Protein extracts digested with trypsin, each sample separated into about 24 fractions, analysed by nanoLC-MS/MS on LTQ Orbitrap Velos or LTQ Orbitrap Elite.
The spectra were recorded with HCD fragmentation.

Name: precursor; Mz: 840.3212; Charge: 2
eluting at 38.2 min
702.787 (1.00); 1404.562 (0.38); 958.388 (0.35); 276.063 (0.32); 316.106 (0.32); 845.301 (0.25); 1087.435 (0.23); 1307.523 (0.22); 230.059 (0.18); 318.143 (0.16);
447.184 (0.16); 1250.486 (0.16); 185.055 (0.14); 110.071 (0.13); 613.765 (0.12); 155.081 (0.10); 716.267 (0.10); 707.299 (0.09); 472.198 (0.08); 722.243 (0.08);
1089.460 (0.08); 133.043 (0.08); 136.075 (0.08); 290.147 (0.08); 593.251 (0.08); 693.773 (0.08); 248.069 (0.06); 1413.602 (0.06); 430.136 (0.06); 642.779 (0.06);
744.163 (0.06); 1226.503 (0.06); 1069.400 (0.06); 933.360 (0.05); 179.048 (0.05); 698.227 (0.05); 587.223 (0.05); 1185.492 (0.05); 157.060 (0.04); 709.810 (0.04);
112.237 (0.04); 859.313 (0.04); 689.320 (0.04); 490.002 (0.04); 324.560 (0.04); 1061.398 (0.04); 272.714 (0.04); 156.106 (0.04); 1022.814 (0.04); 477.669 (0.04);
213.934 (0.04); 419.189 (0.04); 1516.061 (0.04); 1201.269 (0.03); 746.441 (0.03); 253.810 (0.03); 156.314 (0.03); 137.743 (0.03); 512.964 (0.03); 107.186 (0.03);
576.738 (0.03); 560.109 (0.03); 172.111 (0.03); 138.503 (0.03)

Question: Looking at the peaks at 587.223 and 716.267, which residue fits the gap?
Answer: Observed difference: 129.044. Matching residue: glutamate (E). Residue mass: 129.043.

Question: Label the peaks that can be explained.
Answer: 179.048 (y1 +C[Carbamidomethyl]); 316.106 (y2 +H); 472.198 (y4 +GV); 587.223 (y5 +D); 716.267 (y6 +E); 845.301 (y7 +E); 958.388 (y8 +L); 1087.435 (y9 +E); 1250.486 (y10 +Y); 1307.523 (y11 +G); 1404.562 (y12 +P); 702.787 (y12²⁺); 276.063 (b2 +C[Carbamidomethyl]D); 430.136 (b4 +PG); 722.243 (b6 +YE); 693.773 (y12-H2O²⁺); 133.043 (a1); 248.069 (a2); 155.081 (int(PG)); 318.143 (int(PGY)); 447.184 (int(PGYE)); 110.071 (H immonium); 136.075 (Y immonium)

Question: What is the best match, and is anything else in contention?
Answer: C[Carbamidomethyl]DPGYELEEDGVHC[Carbamidomethyl] (0.99)